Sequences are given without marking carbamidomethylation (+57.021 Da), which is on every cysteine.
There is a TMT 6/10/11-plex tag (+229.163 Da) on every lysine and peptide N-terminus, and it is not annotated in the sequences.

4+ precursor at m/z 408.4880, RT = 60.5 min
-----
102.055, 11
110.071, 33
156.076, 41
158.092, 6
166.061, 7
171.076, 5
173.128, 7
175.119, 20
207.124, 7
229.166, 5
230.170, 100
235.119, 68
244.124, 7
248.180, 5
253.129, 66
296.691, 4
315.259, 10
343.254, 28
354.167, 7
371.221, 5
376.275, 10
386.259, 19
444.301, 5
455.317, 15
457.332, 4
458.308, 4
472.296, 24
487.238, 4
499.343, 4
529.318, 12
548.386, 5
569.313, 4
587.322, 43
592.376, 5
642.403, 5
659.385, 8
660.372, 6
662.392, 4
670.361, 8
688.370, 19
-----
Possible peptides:
* LEDTVKPHPH (firm)
Modifications: only the fixed ones
Calculated monoisotopic mass: 1629.9244 Da
Precursor mass error: -0.9 ppm
Share of listed intensity explained: 77%
Backbone bonds with an ion: 7 of 9
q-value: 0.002
Labelled peaks: E immonium = 102.055 | H immonium = 110.071 | y1 = 156.076 | whole tag = 230.170 | y2-H2O = 235.119 | y4^2+ = 244.124 | y2 = 253.129 | a1 = 315.259 | b1 = 343.254 | a2 = 444.301 | int. KP = 455.317 | int. VK = 457.332 | b2 = 472.296 | y4 = 487.238 | b3-H2O = 569.313 | b3 = 587.322 | int. KPH = 592.376 | a4 = 660.372 | b4-H2O = 670.361 | b4 = 688.370

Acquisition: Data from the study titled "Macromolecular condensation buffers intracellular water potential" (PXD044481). Organism(s): Mus musculus. Digestion protease: trypsin. Mass spectrometer Q Exactive, fragmentation HCD.